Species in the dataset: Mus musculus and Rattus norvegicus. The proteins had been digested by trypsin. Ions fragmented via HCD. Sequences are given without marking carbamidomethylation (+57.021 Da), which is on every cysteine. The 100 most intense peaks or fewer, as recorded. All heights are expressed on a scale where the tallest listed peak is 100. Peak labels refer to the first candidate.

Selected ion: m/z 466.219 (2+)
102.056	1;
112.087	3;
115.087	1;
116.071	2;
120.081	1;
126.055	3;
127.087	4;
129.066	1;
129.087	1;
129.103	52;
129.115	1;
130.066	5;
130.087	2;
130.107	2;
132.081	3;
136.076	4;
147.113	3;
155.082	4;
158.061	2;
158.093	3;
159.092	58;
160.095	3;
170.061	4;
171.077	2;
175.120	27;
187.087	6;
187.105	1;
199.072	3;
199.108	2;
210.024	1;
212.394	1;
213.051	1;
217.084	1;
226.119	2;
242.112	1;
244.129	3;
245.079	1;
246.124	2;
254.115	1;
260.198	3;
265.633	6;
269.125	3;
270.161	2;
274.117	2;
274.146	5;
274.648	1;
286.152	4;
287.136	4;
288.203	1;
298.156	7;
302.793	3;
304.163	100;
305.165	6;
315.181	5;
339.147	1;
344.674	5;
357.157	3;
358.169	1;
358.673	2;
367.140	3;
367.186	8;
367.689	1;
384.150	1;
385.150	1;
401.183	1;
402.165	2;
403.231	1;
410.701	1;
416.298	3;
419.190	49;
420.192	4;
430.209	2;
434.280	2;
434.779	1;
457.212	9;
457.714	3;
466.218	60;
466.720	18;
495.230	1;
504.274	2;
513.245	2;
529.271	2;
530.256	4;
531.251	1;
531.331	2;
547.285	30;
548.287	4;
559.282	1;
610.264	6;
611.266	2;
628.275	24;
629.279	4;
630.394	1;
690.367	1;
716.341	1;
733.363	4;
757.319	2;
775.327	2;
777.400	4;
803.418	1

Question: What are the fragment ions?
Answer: y1 +R 175.120; y2 +E 304.163; y3 +D 419.190; y4 +K 547.285; y4^2 274.146; y5 +W 733.363; y5^2 367.186; y6^2 +S 410.701; b2 +[-17.0265]-QS 199.072; b4 +WK 513.245; b5 +D 628.275; b6 +E 757.319; y1-NH3 158.093; y2-H2O 286.152; y2-NH3 287.136; y3-H2O 401.183; y3-NH3 402.165; y4-H2O 529.271; y4-NH3 530.256; y4-NH3^2 265.633; y5-NH3 716.341; y5-NH3^2 358.673; b3-H2O 367.140; b5-H2O 610.264; a2 171.077; a3 357.157; p-H2O^2 457.212; p^2 466.218; internal DE-CO 217.084; internal KD 244.129; internal DE 245.079; internal SW-CO 246.124; internal SW 274.117; internal WK 315.181; internal WKD 430.209; imm(E) 102.056; imm(R-NH3) 112.087; imm(R) 129.115; imm(W) 159.092; imm(W) M+1 160.095; y4^2 M+1 274.648; y2 M+1 305.165; y5^2 M+1 367.689; y3 M+1 420.192; p-H2O^2 M+1 457.714; p^2 M+1 466.720; y4 M+1 548.287; b5-H2O M+1 611.266; b5 M+1 629.279

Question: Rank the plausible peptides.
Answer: [-17.0265]-QSWKDER
ID confidence: 99%

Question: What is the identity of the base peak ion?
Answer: The signal at m/z 304.163 is annotated y2: the last 2 residues (ER), charge 1+.

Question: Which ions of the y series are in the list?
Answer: y1, y2, y3, y4, y5 and y6.

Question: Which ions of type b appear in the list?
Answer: b2, b4, b5 and b6.